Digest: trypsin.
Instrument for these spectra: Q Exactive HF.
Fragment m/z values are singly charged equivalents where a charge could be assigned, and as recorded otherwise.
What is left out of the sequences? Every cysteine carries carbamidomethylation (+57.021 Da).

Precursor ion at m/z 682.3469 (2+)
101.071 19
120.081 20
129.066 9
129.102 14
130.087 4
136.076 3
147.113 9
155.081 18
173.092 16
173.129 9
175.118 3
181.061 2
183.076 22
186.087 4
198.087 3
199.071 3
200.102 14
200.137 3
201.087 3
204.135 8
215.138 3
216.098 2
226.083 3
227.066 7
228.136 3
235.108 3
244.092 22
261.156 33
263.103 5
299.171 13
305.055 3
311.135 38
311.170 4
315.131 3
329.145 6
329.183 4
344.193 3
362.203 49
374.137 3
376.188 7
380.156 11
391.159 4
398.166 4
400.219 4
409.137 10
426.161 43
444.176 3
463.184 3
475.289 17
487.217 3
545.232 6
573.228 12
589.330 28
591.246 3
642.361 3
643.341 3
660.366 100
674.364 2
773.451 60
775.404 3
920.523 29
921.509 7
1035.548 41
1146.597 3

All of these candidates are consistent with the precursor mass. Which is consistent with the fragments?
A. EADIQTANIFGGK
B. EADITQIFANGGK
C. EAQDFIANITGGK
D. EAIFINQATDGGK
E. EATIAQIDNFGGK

Option C, EAQDFIANITGGK.

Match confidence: 99%
Ions assigned: 101.071: Q immonium | 120.081: F immonium | 129.102: y1-H2O | 130.087: y1-NH3 | 147.113: y1 | 173.092: a2 | 183.076: b2-H2O | 186.087: internal AN | 198.087: internal TGG-H2O | 200.102: internal AQ | 200.137: internal NI-CO | 201.087: b2 | 204.135: y2 | 215.138: internal IT | 216.098: internal TGG | 228.136: internal NI | 235.108: internal DF-CO | 244.092: internal QD | 261.156: y3 | 263.103: internal DF | 299.171: internal IAN | 311.135: b3-H2O | 311.170: internal NIT-H2O | 315.131: internal AQD | 329.145: b3 | 329.183: internal NIT | 344.193: y4-H2O | 362.203: y4 | 376.188: internal DFI | 391.159: internal QDF | 400.219: internal ANIT | 426.161: b4-H2O | 444.176: b4 | 475.289: y5 | 573.228: b5-H2O | 589.330: y6 | 591.246: b5 | 642.361: y7-H2O | 643.341: y7-NH3 | 660.366: y7 | 773.451: y8 | 920.523: y9 | 1035.548: y10